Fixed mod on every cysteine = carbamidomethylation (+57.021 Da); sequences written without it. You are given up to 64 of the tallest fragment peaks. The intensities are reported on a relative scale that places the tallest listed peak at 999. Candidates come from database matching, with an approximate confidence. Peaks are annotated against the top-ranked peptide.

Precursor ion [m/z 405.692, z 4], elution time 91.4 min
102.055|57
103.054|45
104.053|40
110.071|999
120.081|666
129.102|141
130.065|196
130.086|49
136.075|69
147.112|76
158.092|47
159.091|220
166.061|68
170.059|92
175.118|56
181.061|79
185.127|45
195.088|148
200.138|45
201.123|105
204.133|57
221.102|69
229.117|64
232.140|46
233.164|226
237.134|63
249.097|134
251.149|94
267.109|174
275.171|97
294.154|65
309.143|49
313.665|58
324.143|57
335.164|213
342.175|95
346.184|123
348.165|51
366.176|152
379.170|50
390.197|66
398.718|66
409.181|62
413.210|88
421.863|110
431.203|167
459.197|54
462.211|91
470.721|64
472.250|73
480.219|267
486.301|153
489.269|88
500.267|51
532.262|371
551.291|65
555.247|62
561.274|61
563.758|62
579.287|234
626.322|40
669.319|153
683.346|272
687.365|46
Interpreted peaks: H immonium 110.071; y4 532.262; W immonium 159.091; y5++ 335.164; y5 669.319; y3 346.184; y10+++ 421.863; y8-NH3++ 462.211; y7++ 413.210; int GVH 294.154; y8++ 470.721; int DGVH 409.181; y9-NH3++ 555.247; y9++ 563.758; a1 102.055; y1 175.118; y1-NH3 158.092; y2 232.140
Possible sequences: {"ENLHWDGVHWNGR": "almost certain"}
Modifications: none
Explained intensity: 36%
Cleavages seen: 9 of 12
Source protein: PC-esterase domain-containing protein 1B (PCED1B, Q96HM7)
Taxon: Homo sapiens
Order not shown by the fragments: E1-L3, G7-V8

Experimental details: Species: Homo sapiens. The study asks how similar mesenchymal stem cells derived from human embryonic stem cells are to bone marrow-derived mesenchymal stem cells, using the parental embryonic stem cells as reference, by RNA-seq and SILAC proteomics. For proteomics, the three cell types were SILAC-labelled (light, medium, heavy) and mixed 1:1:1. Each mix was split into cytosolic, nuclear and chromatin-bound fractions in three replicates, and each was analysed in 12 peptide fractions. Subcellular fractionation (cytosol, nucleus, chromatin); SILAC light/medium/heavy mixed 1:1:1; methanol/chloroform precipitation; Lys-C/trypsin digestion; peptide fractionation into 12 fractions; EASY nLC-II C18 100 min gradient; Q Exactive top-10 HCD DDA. Sample conditions: material: cultured cells; method: SILAC triplex (light, medium, heavy), Q Exactive HCD DDA; mixed cell types: embryonic stem cells, embryonic stem cell-derived MSC, bone marrow-derived MSC; extract: nuclear protein fraction; fraction: 7. enzyme=trypsin. Peptides were fragmented with HCD.